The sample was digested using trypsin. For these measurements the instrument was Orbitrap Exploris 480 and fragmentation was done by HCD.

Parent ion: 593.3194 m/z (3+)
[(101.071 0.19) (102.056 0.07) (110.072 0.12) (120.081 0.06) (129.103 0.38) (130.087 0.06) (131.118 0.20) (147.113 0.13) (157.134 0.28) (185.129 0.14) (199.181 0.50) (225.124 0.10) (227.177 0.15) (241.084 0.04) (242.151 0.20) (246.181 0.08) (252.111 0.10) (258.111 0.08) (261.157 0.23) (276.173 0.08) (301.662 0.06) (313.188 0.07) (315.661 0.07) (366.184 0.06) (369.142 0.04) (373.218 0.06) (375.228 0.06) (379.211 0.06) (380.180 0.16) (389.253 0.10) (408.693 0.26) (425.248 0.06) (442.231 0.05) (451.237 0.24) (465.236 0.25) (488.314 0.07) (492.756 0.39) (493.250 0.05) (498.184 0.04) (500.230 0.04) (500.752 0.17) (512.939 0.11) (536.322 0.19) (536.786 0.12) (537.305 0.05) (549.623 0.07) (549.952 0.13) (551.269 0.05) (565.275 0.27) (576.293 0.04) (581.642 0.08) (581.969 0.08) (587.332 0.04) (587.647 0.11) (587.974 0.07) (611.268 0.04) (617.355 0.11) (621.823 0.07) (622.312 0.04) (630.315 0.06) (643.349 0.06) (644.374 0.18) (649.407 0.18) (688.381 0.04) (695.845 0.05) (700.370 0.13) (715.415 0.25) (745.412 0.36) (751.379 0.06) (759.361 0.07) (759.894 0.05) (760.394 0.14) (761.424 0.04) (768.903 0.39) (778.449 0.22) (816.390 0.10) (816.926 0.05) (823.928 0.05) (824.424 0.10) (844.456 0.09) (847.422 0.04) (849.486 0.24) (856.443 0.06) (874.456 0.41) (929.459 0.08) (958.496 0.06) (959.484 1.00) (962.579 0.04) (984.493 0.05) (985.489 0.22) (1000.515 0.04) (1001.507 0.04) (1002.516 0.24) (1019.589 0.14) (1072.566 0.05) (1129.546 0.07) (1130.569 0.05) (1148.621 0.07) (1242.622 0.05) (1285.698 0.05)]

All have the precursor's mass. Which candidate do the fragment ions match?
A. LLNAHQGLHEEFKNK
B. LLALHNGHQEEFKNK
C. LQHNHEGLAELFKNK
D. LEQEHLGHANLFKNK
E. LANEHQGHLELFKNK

LQHNHEGLAELFKNK, option C.

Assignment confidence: 0.99
Ion assignments: 101.071 -> imm Q; 102.056 -> imm E; 110.072 -> imm H; 120.081 -> imm F; 129.103 -> y1-H2O; 130.087 -> y1-NH3; 147.113 -> y1; 225.124 -> b2-NH3; 242.151 -> b2; 261.157 -> y2; 315.661 -> b5 2+; 379.211 -> b3; 380.180 -> b6 2+; 389.253 -> y3; 408.693 -> b7 2+; 425.248 -> y7 2+; 465.236 -> b8 2+; 493.250 -> b4; 500.752 -> b9 2+; 512.939 -> y13 3+; 536.322 -> y4; 565.275 -> b10 2+; 587.647 -> precursor-NH3 3+; 621.823 -> b11 2+; 630.315 -> b5; 643.349 -> y11 2+; 649.407 -> y5; 700.370 -> y12 2+; 759.361 -> b6; 759.894 -> y13-H2O 2+; 760.394 -> y13-NH3 2+; 761.424 -> y6-NH3; 768.903 -> y13 2+; 778.449 -> y6; 823.928 -> y14-H2O 2+; 824.424 -> y14-NH3 2+; 849.486 -> y7; 929.459 -> b8; 962.579 -> y8; 1019.589 -> y9; 1129.546 -> b10; 1242.622 -> b11; 1285.698 -> y11